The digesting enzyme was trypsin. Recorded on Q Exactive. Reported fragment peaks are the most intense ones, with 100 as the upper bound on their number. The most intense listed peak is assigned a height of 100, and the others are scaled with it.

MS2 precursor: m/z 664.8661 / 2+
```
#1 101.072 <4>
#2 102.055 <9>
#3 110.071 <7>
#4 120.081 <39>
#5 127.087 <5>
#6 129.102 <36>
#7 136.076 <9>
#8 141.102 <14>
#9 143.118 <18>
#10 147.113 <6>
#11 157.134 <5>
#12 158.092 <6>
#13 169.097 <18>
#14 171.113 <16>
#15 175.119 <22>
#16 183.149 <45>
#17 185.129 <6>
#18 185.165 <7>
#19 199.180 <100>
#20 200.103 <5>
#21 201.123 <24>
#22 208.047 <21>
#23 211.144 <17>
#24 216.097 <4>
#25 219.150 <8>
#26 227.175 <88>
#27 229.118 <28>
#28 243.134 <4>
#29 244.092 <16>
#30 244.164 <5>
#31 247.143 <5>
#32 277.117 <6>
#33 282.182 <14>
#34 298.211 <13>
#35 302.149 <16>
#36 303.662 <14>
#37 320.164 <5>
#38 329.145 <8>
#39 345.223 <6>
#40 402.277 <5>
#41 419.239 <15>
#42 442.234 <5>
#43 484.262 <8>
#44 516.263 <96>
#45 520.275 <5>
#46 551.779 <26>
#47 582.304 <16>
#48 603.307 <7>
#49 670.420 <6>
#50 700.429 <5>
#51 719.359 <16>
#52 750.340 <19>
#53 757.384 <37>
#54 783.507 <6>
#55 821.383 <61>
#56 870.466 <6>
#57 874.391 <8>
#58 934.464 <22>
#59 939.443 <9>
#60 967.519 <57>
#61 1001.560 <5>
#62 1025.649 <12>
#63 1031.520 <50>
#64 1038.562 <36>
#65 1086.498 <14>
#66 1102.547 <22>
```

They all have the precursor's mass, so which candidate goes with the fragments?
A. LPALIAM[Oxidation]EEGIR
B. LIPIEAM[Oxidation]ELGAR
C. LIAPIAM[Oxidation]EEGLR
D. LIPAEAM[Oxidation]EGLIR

C (LIAPIAM[Oxidation]EEGLR). The b and y ions that match come to 8 for A, 4 for B, 12 for C and 5 for D.

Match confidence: almost certain, 99%
Labelled peaks: y1 = 175.119, y3 = 345.223, y5 = 603.307, y6 = 750.340, y7 = 821.383, y8 = 934.464, y9 = 1031.520, y9++ = 516.263, y10 = 1102.547, y10++ = 551.779, b2 = 227.175, b3 = 298.211, y1-NH3 = 158.092, y7-CH4SO = 757.384, y8-CH4SO = 870.466, y9-CH4SO = 967.519, y9-CH4SO++ = 484.262, y10-CH4SO = 1038.562, a2 = 199.180, int AP-CO = 141.102, int GL-CO = 143.118, int IA-CO = 157.134, int AP = 169.097, int GL = 171.113, int PI-CO = 183.149, int IA = 185.129, int PI = 211.144, int IAP = 282.182, imm(E) = 102.055